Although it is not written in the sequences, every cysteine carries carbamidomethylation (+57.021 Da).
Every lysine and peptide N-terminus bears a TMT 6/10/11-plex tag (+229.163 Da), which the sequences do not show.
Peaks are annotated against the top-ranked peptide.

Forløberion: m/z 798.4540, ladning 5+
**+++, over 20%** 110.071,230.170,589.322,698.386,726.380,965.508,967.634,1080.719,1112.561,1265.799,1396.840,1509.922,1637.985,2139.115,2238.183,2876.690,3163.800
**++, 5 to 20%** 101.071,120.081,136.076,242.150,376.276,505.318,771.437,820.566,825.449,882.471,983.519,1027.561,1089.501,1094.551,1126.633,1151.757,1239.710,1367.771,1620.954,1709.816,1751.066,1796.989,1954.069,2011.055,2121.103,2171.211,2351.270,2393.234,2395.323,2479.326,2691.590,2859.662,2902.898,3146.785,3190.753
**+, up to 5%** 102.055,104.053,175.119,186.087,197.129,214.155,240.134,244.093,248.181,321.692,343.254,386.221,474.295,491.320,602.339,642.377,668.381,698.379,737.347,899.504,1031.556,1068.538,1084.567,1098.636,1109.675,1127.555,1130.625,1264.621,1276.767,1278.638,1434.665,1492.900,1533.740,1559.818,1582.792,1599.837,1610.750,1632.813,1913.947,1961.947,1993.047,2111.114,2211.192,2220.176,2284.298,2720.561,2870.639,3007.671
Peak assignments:
101.071  imm. Q
102.055  imm. E
104.053  imm. M
110.071  imm. H
120.081  imm. F
186.087  int. NA
214.155  int. IQ-CO
230.170  whole tag
242.150  int. IQ
244.093  int. DQ
343.254  b_1
376.276  y_1
474.295  b_2
589.322  b_3
602.339  int. KED
698.386  a_4
726.380  b_4
820.566  y_3
825.449  b_5
882.471  b_6
899.504  int. PSIKED
965.508  b_7-H2O
967.634  y_4
983.519  b_7
1080.719  y_5
1084.567  a_8
1094.551  b_8-H2O
1112.561  b_8
1151.757  y_6
1265.799  y_7
1278.638  b_10-H2O
1396.840  y_8
1492.900  y_9-NH3
1509.922  y_9
1620.954  y_10-NH3
1637.985  y_10
1751.066  y_11
1993.047  b_14-H2O
2011.055  b_14
2111.114  a_15
2121.103  b_15-H2O
2139.115  b_15
2220.176  b_16-H2O
2238.183  b_16
2351.270  b_17
2479.326  b_18
2859.662  y_19-NH3
2876.690  y_19
3146.785  y_22-NH3
3163.800  y_22
Match: LMDHVGTEPSIKEDQVIQLMNAIFSKK - near certain
Modified residues: only the fixed ones
Chemical formula: C167[13C]16H303N39[15N]4O50S2
Calculated monoisotopic mass: 3987.2349 Da
Precursor error: -0.3 ppm
Protein match: Dolichyl-diphosphooligosaccharide--protein glycosyltransferase subunit 2 (RPN2, P04844)
Residues whose order the peaks leave open: P9-D14, S25-K26

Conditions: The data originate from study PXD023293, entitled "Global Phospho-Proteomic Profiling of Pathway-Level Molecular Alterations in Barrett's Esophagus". Organism: Homo sapiens. Sample conditions: material: esophageal biopsy; multiplexed: Barrett's esophagus, paired adjacent normal and non-Barrett's control biopsies. Proteolysis was carried out with trypsin. Spectra from Q Exactive HF-X. Where isotope peaks gave a fragment's charge, it was converted to its singly charged m/z.